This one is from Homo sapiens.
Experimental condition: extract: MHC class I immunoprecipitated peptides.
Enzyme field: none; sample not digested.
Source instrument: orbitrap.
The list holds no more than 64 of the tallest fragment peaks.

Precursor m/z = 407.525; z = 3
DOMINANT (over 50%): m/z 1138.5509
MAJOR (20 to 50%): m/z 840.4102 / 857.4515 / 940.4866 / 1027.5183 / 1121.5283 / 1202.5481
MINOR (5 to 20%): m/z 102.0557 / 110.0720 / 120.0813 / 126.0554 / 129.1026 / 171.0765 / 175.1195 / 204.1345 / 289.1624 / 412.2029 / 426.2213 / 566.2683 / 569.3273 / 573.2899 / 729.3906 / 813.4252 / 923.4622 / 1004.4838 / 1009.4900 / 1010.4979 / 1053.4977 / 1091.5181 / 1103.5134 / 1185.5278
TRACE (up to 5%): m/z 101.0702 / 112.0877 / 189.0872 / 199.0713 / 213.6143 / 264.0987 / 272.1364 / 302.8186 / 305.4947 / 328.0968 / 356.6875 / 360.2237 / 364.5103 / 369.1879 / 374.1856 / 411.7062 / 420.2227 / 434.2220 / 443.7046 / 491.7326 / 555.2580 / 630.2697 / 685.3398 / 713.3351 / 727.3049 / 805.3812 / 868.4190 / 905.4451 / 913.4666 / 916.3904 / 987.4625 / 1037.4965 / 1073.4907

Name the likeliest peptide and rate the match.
{"ESM(+15.99)QRFHNR": 0.99}

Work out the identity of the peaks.
mz,ion
101.0702,immonium Q
102.0557,a1
110.0720,immonium H
112.0877,immonium R-NH3
120.0813,immonium F
175.1195,y1
189.0872,a2
199.0713,b2-H2O
213.6143,y3(2+)
272.1364,y2-NH3
289.1624,y2
356.6875,y5-NH3(2+)
364.5103,y8(3+)
426.2213,y3
573.2899,y4
630.2697,b5-H2O
729.3906,y5
857.4515,y6
940.4866,y7-CH4SO
987.4625,y7-NH3
1004.4838,y7
1027.5183,y8-CH4SO
1091.5181,y8